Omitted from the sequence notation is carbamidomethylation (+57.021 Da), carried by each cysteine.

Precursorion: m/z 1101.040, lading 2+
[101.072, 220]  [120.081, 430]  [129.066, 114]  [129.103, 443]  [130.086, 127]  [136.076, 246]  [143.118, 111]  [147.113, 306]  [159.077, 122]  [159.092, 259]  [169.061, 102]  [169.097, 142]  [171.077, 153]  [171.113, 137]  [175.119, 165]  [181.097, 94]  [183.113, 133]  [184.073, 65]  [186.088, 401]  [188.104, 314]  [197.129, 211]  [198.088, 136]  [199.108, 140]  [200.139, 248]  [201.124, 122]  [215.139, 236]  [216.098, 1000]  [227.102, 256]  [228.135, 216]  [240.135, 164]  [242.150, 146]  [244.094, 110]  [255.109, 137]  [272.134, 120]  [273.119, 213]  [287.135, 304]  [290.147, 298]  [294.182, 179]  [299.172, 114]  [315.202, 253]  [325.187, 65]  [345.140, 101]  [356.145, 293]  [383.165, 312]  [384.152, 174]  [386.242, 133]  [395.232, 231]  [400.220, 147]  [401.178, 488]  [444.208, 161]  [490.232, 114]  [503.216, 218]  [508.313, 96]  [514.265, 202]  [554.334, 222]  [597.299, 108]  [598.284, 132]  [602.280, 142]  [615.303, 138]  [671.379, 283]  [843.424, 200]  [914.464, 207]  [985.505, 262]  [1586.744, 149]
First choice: NTGQITPEEFVAAGDYLTFK
Probability: 99%
Next best: nothing close
Mods: none; Chemical formula: C100H149N23O33; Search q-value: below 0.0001; Protein match: Autophagy-related protein 3 (apg-3, Q7SDY2); Species: Neurospora crassa; Precursor neutral mass: 2200.065 Da; Residues whose order the peaks leave open: N1-T2, P7-V11, G14-D15
Peak labels: 216.098 = b2 | 401.178 = b4 | 129.103 = y1-H2O | 120.081 = imm. F | 186.088 = internal GQ | 188.104 = a2 | 383.165 = b4-H2O | 147.113 = y1 | 287.135 = internal TGQ | 356.145 = internal PEE | 671.379 = y5 | 985.505 = y9 | 227.102 = internal PE | 136.076 = imm. Y | 215.139 = internal IT | 395.232 = y3 | 101.072 = imm. Q | 503.216 = internal PEEF | 273.119 = b3 | 197.129 = internal IT-H2O | 914.464 = y8 | 514.265 = b5 | 843.424 = y7 | 294.182 = y2 | 384.152 = b4-NH3 | 400.220 = internal TGQI | 242.150 = internal QI | 602.280 = internal PEEFV | 199.108 = internal TP | 615.303 = b6 | 171.113 = internal VA | 255.109 = b3-H2O | 198.088 = b2-H2O | 598.284 = b6-NH3 | 130.086 = y1-NH3 | 159.077 = internal TG | 129.066 = internal AG | 299.172 = internal GQI | 143.118 = internal VA-CO | 244.094 = internal AGD | 597.299 = b6-H2O | 508.313 = y4 | 181.097 = internal TP-H2O

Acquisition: The sample under study is from Neurospora crassa. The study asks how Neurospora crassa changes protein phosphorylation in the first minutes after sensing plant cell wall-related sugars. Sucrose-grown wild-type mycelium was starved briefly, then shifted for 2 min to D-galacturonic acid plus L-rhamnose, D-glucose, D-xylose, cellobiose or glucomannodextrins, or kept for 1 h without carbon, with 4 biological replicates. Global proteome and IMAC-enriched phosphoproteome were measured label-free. The sample: strain: FGSC 2489; genotype: wild type; medium: Vogel's salts, pre-grown on 2% sucrose; treatment: D-galacturonic acid + L-rhamnose; dose: 1 mM each; time: 2 minute. Peptides were produced with trypsin as the protease. Spectra from Q Exactive.